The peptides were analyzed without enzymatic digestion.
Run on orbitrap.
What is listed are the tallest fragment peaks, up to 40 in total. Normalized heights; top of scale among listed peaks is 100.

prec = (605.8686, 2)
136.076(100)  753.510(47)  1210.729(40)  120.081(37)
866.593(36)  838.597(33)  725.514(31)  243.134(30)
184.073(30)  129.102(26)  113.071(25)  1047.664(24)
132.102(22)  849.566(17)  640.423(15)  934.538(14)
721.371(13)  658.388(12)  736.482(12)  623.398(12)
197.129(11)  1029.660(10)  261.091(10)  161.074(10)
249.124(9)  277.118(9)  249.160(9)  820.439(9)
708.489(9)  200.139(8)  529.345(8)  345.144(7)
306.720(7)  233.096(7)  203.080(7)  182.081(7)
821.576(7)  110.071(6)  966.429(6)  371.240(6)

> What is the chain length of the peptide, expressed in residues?
Length: 9 residues.

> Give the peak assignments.
182.081 -> y1 +Y; 345.144 -> y2 +Y; 640.423 -> b5; 753.510 -> b6 +L; 866.593 -> b7 +L; 1029.660 -> b8 +Y; 623.398 -> b5-17; 736.482 -> b6-17; 849.566 -> b7-17; 725.514 -> a6; 838.597 -> a7; 1210.729 -> precursor; 371.240 -> internal RTI; 136.076 -> immonium Y

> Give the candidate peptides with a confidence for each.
{"RRTILLLYY": 0.98}

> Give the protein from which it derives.
Peroxisomal membrane protein PEX16 (PEX16, Q9Y5Y5), residues 276 to 284.